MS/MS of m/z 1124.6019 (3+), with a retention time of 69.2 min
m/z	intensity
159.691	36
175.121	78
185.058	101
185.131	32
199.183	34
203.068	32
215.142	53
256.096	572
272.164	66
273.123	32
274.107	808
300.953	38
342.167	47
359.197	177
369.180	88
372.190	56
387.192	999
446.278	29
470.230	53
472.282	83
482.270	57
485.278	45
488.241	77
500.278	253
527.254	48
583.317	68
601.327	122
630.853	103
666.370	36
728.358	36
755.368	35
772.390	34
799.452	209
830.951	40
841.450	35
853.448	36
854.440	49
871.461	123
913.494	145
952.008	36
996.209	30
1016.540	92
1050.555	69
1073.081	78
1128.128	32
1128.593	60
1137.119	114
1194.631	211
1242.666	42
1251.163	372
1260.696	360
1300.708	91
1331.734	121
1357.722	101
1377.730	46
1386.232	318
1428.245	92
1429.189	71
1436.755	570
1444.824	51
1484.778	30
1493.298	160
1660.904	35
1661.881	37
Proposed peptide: DSALITGNVLDQIEELSELAPLHNPANATGIR
Assignment confidence: confident, 99%
Lower-ranked matches: none in contention
Elemental formula: C145H239N41O51
Cleavages seen: 23 of 31
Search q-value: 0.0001
Species: Carnobacterium maltaromaticum
Peak identities: y1 = 175.121; b2-H2O = 185.058; int. AL = 185.131; b2 = 203.068; int. IT = 215.142; b3-H2O = 256.096; int. SAL = 272.164; int. TGN = 273.123; b3 = 274.107; a4 = 359.197; b4-H2O = 369.180; int. TGNV = 372.190; b4 = 387.192; y4 = 446.278; a5 = 472.282; b5-H2O = 482.270; b5 = 500.278; b6-H2O = 583.317; b6 = 601.327; y12(2+) = 630.853; y13(2+) = 666.370; b8-NH3 = 755.368; b8 = 772.390; y8 = 799.452; y16(2+) = 830.951; b9-H2O = 853.448; b9-NH3 = 854.440; b9 = 871.461; y9 = 913.494; y18(2+) = 952.008; y19(2+) = 1016.540; y10 = 1050.555; y20(2+) = 1073.081; y21-NH3(2+) = 1128.593; y21(2+) = 1137.119; y22(2+) = 1194.631; y23(2+) = 1251.163; y12 = 1260.696; y24(2+) = 1300.708; y13 = 1331.734; y25(2+) = 1357.722; y26-NH3(2+) = 1377.730; y26(2+) = 1386.232; b27(2+) = 1428.245; y27(2+) = 1436.755; y14 = 1444.824; y28-NH3(2+) = 1484.778; y28(2+) = 1493.298; y16 = 1660.904

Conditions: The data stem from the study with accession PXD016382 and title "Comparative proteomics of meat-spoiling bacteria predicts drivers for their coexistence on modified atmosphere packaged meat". Sample details: material: bacterial cells; medium: meat simulation medium; time: exponential growth phase. Enzyme: trypsin. Acquisition: HCD on Q Exactive HF-X.